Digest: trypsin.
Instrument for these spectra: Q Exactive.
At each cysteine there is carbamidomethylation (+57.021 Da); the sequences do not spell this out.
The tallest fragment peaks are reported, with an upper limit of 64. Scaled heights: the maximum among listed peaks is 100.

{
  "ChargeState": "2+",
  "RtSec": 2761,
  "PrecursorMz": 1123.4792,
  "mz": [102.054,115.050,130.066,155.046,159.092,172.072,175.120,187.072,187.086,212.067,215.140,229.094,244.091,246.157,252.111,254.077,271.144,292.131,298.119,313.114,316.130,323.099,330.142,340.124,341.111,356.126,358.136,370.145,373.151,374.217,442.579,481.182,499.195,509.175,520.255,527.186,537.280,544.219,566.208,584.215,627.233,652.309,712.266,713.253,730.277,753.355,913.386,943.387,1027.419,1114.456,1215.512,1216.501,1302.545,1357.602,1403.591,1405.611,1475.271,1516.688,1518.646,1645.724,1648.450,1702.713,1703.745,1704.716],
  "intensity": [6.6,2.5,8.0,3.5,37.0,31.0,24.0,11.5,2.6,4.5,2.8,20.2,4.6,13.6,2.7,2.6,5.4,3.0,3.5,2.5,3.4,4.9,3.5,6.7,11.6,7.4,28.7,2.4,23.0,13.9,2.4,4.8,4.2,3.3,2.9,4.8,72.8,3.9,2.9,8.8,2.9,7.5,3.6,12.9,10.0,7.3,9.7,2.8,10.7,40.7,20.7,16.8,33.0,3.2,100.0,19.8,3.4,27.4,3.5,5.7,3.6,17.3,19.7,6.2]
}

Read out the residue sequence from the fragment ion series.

Converting the precursor at m/z 1123.4792 (2+) to neutral mass gives 2244.944 Da.

For the y series, read from the C-terminus and start from water plus a proton (19.018):
y1 175.120: +156.102 = R
y2 246.157: +71.037 = A
y3 374.217: +128.060 = Q
y4 537.280: +163.063 = Y
y5 652.309: +115.029 = D
y6 753.355: +101.046 = T
y7 913.386: +160.031 = C(+57.02)
y8 1027.419: +114.033 = N
y9 1114.456: +87.037 = S
y10 1215.512: +101.056 = T
y11 1302.545: +87.033 = S
y12 1403.591: +101.046 = T
y13 1516.688: +113.097 = L/I
y14 1645.724: +129.036 = E
Delta (MH+ - last y): 600.23 = an unresolved gap

For the b series, read from the N-terminus and start from a proton (1.007):
b2 172.072: +171.065 = possibly G + N (order not shown)
b3 229.094: +57.022 = G
b4 358.136: +129.042 = E
b5 544.219: +186.083 = W
b7 730.277: +186.058 = possibly A + D, or E + G (order not shown)

Joining the ladders at b 544.219 and y 1645.724: 57.02 = G

Result: [171.065 Da]GEWGELTSTSNCTDYQAR, incomplete where a mass is shown. Mass does not tell L from I, so L stands for either.

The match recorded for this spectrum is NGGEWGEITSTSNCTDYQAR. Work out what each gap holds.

The gap of 171.065 is NG, calculated 171.064.
Total: 2244.934 Da calculated, 2244.944 Da from the precursor.

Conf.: confident, 99%
Fragment matches: 1403.59 [y12+] | 537.28 [y4+] | 1114.46 [y9+] | 159.09 [imm W] | 1302.55 [y11+] | 172.07 [b2+] | 358.14 [b4+] | 1516.69 [y13+] | 175.12 [y1+] | 373.15 [int(GEW)] | 1215.51 [y10+] | 229.09 [b3+] | 374.22 [y3+] | 246.16 [y2+] | 713.25 [b7-NH3+] | 341.11 [b4-NH3+] | 187.07 [int(GE)] | 1027.42 [y8+] | 730.28 [b7+] | 913.39 [y7+] | 584.22 [b6-NH3+] | 652.31 [y5+] | 753.36 [y6+] | 340.12 [b4-H2O+] | 102.05 [imm E] | 1645.72 [y14+] | 527.19 [b5-NH3+] | 212.07 [b3-NH3+] | 544.22 [b5+] | 712.27 [b7-H2O+] | 298.12 [int(EW-H2O)] | 155.05 [b2-NH3+] | 330.14 [a4+] | 316.13 [int(EW)] | 292.13 [int(YQ)] | 520.26 [y4-NH3+] | 215.14 [int(IT)] | 115.05 [int(GG)]